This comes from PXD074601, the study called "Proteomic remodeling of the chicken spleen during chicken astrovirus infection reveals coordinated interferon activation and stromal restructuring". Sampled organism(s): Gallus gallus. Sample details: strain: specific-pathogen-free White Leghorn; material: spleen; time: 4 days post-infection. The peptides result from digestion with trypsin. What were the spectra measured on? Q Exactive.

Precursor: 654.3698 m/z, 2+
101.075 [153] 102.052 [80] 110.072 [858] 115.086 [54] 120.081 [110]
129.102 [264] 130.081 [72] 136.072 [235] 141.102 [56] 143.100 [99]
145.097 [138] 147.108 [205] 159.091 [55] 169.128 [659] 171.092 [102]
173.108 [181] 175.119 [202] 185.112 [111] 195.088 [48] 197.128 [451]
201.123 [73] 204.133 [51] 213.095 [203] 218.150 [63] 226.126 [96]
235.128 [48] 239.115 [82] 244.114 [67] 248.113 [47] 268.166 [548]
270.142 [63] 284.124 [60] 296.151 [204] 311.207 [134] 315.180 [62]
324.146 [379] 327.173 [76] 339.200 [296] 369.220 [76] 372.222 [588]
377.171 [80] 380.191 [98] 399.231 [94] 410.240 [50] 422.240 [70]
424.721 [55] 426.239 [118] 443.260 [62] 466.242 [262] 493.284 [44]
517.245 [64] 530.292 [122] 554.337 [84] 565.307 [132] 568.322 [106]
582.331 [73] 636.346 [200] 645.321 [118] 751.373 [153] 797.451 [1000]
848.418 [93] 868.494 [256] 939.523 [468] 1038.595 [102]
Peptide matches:
* TAPVAAPAVSAPGAK - 99%
Modified residues: none
Precursor error: +0.4 ppm
Intensity explained: 41%
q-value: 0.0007
From protein: Histone H1 (P09987)
Protein's organism: Gallus gallus
Precursor neutral mass: 1306.725 Da
Cleavage: one end was not made by the enzyme
Assignments: [(129.102, "y1-H2O"), (145.097, "a2"), (201.123, "y2-NH3"), (218.150, "y2"), (268.166, "APV internal"), (270.142, "b3"), (315.180, "y7^2"), (339.200, "APVA internal"), (369.220, "b4"), (372.222, "y4"), (399.231, "y9^2"), (422.240, "b5-H2O"), (426.239, "y5-NH3"), (443.260, "y5"), (493.284, "b6-H2O"), (530.292, "y6"), (568.322, "y13^2"), (797.451, "y9"), (868.494, "y10"), (939.523, "y11"), (1038.595, "y12")]